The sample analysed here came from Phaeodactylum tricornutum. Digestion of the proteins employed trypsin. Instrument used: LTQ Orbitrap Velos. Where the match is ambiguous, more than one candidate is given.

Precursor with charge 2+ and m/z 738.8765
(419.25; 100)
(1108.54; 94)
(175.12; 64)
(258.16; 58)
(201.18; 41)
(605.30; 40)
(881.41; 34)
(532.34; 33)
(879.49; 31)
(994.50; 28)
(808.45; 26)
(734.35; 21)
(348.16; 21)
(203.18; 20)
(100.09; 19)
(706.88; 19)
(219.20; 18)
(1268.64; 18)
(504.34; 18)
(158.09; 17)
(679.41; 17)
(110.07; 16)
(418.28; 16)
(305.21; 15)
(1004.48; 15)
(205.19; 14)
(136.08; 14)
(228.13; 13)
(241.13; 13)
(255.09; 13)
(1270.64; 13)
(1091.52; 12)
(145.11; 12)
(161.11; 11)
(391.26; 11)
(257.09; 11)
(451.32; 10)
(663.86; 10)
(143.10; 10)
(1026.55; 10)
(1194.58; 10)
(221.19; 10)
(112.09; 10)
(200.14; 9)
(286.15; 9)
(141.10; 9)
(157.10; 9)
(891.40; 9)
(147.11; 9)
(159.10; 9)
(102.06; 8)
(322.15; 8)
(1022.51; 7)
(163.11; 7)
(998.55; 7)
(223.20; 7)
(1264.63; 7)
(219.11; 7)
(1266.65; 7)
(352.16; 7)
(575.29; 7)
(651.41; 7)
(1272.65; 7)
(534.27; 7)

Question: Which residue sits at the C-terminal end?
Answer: Arginine, R.

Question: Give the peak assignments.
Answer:
y1 175.12
y2 322.15
b1 419.25
b2 532.34
b3 679.41
b4 808.45
b5 879.49
b6 1026.55
y1-NH3 158.09
y2-CH4SO 258.16
y5-CH4SO 605.30
y6-CH4SO 734.35
y7-CH4SO 881.41
y8-CH4SO 994.50
a1 391.26
a2 504.34
a3 651.41
a6 998.55
parent-CH4SO(2+) 706.88
int(FEA) 348.16
Imm-E 102.06
Imm-R-NH3 112.09
intact tag 305.21

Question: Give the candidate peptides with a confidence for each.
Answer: (+304.21)-NIFEAFEM(+15.99)R (confident, 99%)

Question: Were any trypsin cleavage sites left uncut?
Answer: None.

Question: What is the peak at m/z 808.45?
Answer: At m/z 808.45: b4, corresponding to the first 4 residues (NIFE), charge 1+.